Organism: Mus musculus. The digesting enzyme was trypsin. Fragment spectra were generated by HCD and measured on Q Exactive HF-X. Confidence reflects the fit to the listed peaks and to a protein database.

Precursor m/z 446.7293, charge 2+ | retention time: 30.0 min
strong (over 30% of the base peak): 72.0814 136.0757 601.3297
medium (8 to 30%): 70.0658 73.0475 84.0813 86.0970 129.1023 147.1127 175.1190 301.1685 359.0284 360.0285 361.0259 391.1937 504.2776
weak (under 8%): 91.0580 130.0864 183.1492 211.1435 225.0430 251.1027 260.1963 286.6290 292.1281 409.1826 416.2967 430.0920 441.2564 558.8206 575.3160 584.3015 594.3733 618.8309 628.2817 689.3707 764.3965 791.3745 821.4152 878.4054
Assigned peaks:
175.1190,y1 +R
391.1937,y3 +SE
504.2776,y4 +L
601.3297,y5 +P
301.1685,y5²⁺
764.3965,y6 +Y
821.4152,y7 +G
292.1281,b3 +AGY
584.3015,y5-NH3
183.1492,int. PL-CO
211.1435,int. PL
70.0658,P immonium
86.0970,L/I immonium
136.0757,Y immonium
Shortlist:
1. AGYPLSER | confident, 99%
Formula: C39H61N11O13
Theoretical neutral mass: 891.4450 Da
Bonds covered: 6 of 7
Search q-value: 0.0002
Species: Mus musculus